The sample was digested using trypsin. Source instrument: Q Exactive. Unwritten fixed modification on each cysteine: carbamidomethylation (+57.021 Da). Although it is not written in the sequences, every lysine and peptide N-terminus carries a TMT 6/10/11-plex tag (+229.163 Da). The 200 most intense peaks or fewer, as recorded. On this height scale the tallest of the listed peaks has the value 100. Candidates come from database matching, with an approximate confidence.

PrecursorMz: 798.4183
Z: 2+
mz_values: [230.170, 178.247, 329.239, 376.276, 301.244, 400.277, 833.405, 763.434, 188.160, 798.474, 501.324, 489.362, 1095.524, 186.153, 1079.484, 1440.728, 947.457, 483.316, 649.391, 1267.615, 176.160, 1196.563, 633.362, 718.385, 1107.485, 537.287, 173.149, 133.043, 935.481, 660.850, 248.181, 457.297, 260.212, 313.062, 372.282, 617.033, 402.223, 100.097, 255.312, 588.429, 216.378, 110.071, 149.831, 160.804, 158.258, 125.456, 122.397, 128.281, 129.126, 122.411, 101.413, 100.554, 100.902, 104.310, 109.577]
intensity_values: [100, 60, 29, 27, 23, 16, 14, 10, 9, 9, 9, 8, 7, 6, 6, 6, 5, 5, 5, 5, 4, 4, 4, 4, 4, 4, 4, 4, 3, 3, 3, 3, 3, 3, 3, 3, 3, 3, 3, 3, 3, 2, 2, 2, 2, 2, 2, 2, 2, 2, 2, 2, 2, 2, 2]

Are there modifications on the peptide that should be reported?
Negative.

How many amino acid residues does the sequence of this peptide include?
10 amino acid residues.

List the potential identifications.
{"VATCGDNCIK": "99%"}

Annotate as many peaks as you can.
  129.126 reporter ion
  133.043 imm. C(cam)
  230.170 cleaved tag
  301.244 a1
  329.239 b1
  372.282 a2
  376.276 y1
  400.277 b2
  483.316 b3-H2O
  489.362 y2
  501.324 b3
  649.391 y3
  718.385 b5
  763.434 y4
  833.405 b6
  935.481 y6
  947.457 b7
  1079.484 a8
  1095.524 y7
  1107.485 b8
  1196.563 y8
  1267.615 y9

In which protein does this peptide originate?
WD repeat-containing protein 19 (WDR19, Q8NEZ3), residues 290 to 299.

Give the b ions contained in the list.
b1, b2, b3, b5, b6, b7 and b8.

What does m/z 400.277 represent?
That peak, m/z 400.277, is b2: the first 2 residues (VA), charge 1+.

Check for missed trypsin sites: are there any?
No missed sites.